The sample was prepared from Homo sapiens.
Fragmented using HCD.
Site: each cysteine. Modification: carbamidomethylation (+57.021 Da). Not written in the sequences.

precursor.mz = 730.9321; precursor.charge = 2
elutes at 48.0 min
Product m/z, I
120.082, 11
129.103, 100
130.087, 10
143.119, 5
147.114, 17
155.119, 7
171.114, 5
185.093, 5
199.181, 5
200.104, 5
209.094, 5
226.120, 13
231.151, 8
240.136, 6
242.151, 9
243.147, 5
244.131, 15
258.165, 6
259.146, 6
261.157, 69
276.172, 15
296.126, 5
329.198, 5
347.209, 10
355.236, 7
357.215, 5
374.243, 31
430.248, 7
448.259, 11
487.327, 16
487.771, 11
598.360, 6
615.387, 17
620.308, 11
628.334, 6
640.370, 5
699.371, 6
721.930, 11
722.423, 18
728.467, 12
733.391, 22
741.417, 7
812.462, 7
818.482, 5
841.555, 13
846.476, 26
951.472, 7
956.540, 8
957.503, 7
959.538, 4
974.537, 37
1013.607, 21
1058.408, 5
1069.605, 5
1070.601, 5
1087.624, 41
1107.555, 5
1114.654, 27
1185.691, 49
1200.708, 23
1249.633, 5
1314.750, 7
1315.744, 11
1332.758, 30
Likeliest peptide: KFATGDIIQIINK - secure, 99%
Molecular formula: C67H113N17O19; Theoretical neutral mass: 1459.8399 Da; Matched intensity: 85%; Backbone bonds with an ion: 11 of 12; Organism: Homo sapiens; Residues the ladder does not order: G5-D6
What each peak is:
imm(F) 120.082
y1-H2O 129.103
y1-NH3 130.087
y1 147.114
IQ internal 242.151
y2-H2O 243.147
y2-NH3 244.131
b2-H2O 258.165
b2-NH3 259.146
y2 261.157
b2 276.172
b3-H2O 329.198
b3 347.209
IIQ internal 355.236
y3-NH3 357.215
y3 374.243
b4-H2O 430.248
b4 448.259
y4 487.327
b9 2+ 487.771
y5-NH3 598.360
y5 615.387
b6 620.308
parent-H2O 2+ 721.930
parent-NH3 2+ 722.423
y6 728.467
b7 733.391
a8 818.482
y7 841.555
b8 846.476
b9-NH3 957.503
b9 974.537
y9 1013.607
b10-H2O 1069.605
b10-NH3 1070.601
b10 1087.624
y10 1114.654
y11 1185.691
b11 1200.708
b12 1314.750
y12-NH3 1315.744
y12 1332.758